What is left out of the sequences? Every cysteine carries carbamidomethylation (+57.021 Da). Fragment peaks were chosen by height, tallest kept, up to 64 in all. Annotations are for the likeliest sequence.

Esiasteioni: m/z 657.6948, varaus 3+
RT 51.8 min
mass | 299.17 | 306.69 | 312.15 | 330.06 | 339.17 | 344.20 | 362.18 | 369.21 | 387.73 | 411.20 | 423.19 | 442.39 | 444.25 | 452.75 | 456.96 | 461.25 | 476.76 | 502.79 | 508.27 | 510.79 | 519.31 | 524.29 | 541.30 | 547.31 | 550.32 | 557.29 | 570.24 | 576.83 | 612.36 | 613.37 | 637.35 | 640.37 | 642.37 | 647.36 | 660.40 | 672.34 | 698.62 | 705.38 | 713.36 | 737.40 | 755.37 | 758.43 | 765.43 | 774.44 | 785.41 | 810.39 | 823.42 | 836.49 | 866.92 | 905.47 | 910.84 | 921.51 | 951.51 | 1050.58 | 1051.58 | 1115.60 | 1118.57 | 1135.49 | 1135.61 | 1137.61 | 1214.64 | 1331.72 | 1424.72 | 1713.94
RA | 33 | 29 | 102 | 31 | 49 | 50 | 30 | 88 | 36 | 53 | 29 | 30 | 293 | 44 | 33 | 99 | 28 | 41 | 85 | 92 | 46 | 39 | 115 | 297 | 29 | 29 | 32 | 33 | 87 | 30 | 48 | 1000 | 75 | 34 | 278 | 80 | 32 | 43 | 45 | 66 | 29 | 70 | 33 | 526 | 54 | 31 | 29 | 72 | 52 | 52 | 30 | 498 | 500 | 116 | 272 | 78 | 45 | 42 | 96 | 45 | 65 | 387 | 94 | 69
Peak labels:
* 299.17 = internal NIA
* 312.15 = internal DVP
* 369.21 = b7²⁺
* 387.73 = y7²⁺
* 444.25 = b4
* 452.75 = y8-NH3²⁺
* 461.25 = y8²⁺
* 510.79 = y9²⁺
* 541.30 = b5
* 547.31 = y5
* 640.37 = b6
* 642.37 = y6-H2O
* 647.36 = b12-H2O²⁺
* 660.40 = y6
* 672.34 = internal PVDVFN
* 774.44 = y7
* 836.49 = b8
* 921.51 = y8
* 951.51 = b9
* 1050.58 = b10
* 1118.57 = y10-NH3
* 1135.61 = y10
* 1331.72 = y12
Peptide matches:
- KTDVPVPVDVFNIADITK (prob. 99%)
Modified residues: none
Mass error: -5.0 ppm
Share of listed intensity explained: 70%
Bond coverage: 10 of 17
Specificity: one end was not made by the enzyme

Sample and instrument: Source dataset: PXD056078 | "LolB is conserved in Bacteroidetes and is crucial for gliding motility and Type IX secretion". Species: Flavobacterium johnsoniae. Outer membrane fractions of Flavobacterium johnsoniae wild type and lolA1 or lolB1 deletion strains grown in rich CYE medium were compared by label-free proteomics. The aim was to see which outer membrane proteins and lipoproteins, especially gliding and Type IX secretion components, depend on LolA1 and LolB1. The peptides result from digestion with trypsin. Acquisition was done on timsTOF Pro.